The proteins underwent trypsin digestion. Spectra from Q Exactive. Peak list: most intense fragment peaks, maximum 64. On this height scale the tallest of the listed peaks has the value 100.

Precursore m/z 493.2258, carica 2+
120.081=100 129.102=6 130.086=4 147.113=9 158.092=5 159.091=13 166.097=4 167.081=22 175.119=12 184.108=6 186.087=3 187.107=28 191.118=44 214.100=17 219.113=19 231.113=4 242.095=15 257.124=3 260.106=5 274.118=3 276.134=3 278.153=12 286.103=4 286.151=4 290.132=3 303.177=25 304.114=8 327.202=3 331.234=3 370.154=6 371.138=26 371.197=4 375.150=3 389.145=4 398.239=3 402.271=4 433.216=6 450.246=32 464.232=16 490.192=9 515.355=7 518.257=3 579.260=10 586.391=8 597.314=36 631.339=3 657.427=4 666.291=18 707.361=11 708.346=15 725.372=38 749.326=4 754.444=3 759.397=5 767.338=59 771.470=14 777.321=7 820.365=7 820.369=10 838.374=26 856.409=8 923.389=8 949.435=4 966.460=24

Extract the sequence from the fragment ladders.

Since the precursor at m/z 493.2258 has charge 2+, its neutral mass is 984.437 Da.

y series (read from the C-terminus; start 19.018, water plus a proton):
y1 147.113: +128.095 = K
y2 278.153: +131.040 = M
y3 464.232: +186.079 = W
y4 579.260: +115.028 = D
y5 666.291: +87.031 = S
y6 767.338: +101.047 = T
y7 838.374: +71.036 = A
From the last y ion to the whole peptide (MH+): 147.07 = F

FATSDWMK is the matched peptide, and its calculated mass is 984.438 Da.

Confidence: near certain, 99%
Peak labels:
120.081,immonium F
129.102,y1-18
130.086,y1-17
147.113,y1
159.091,immonium W
191.118,a2
219.113,b2
278.153,y2
286.103,int(TSD-18)
290.132,y4^2+
304.114,int(TSD)
375.150,int(ATSD)
389.145,int(SDW)
464.232,y3
490.192,int(TSDW)
579.260,y4
666.291,y5
749.326,y6-18
767.338,y6
820.365,y7-18
838.374,y7
Another precursor seems to contribute: QMQFFGAR [z=2] - y1 175.119, b2 260.106, y3 303.177, y4 450.246, y5 597.314, y6 725.372, y7 856.409